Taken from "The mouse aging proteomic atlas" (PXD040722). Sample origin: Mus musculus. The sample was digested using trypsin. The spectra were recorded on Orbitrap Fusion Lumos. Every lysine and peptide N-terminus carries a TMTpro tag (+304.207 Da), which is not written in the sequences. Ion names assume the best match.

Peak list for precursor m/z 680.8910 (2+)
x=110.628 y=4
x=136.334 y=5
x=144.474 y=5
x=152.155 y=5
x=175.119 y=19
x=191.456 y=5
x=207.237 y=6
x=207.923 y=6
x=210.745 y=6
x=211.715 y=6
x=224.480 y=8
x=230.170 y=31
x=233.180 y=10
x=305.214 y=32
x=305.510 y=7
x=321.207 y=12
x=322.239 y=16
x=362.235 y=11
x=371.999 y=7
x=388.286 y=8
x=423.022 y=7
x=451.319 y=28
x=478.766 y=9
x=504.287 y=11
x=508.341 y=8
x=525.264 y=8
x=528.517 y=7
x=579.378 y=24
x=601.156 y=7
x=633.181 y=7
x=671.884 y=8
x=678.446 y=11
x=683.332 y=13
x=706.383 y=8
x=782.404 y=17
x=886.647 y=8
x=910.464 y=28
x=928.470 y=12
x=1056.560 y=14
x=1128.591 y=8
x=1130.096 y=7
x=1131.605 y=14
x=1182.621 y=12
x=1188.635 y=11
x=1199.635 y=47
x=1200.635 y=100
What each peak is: 305.214 (tag ion), 362.235 (b1), 451.319 (y1), 525.264 (b2), 579.378 (y2), 671.884 (parent-H2O++), 678.446 (y3), 683.332 (b4), 782.404 (b5), 910.464 (b6)
What it could be:
1. GM[Dioxidation]GTVQK (90%)
Modifications: dioxidation on M2 | Chemical formula: C45[13C]14H103N11[15N]4O18S | Mass error: -0.2 ppm | Matched intensity: 28% | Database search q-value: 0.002 | Species: Mus musculus | Order not shown by the fragments: G3-T4